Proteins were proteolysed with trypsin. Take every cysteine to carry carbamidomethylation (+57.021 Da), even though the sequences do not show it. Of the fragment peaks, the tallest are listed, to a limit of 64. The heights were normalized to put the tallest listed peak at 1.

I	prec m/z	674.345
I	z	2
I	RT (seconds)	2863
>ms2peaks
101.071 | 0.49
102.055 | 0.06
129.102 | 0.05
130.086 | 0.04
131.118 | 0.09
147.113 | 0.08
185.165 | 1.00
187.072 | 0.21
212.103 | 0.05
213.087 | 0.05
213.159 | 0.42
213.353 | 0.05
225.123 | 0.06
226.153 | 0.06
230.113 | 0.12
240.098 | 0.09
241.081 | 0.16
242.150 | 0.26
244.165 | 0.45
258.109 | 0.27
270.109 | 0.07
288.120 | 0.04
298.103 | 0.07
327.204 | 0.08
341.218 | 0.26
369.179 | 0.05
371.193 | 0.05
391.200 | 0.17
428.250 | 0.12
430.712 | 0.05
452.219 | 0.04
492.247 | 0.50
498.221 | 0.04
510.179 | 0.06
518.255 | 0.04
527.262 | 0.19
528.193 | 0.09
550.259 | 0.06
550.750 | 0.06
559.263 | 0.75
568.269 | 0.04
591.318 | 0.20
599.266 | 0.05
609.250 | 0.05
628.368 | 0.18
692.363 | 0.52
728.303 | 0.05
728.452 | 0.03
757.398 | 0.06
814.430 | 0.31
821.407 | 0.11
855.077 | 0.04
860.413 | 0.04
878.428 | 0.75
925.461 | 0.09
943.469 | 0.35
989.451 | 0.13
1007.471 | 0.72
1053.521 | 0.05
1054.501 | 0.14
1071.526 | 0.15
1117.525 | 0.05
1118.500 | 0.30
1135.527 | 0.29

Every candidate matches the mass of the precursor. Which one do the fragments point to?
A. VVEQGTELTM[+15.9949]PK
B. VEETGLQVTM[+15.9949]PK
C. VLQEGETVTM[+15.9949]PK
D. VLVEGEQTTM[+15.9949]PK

C, sequence VLQEGETVTM[+15.9949]PK. The number of matched b and y ions is 4 for A, 5 for B, 13 for C and 7 for D.

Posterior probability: 99%
Peak labels:
ion	m/z
a2	185.165
y8	878.428
y10-H2O²⁺	559.263
y9	1007.471
y6	692.363
y4	492.247
imm. Q	101.071
y2	244.165
b2	213.159
y9-CH4SO	943.469
y8-CH4SO	814.430
y10-NH3	1118.500
y10	1135.527
QE internal	258.109
b3	341.218
LQ internal	242.150
EG internal	187.072
y5	591.318
y6-CH4SO	628.368
y3	391.200
y10-CH4SO	1071.526
y9-H2O	989.451
y4-CH4SO	428.250
QE-CO internal	230.113
y7	821.407
QE-H2O internal	240.098
y1	147.113
y3-CH4SO	327.204
GET-H2O internal	270.109
y2-H2O	226.153
imm. E	102.055
y1-H2O	129.102
LQE internal	371.193
y10-H2O	1117.525
y8-H2O²⁺	430.712
GET internal	288.120
y8-H2O	860.413
y10²⁺	568.269
y1-NH3	130.086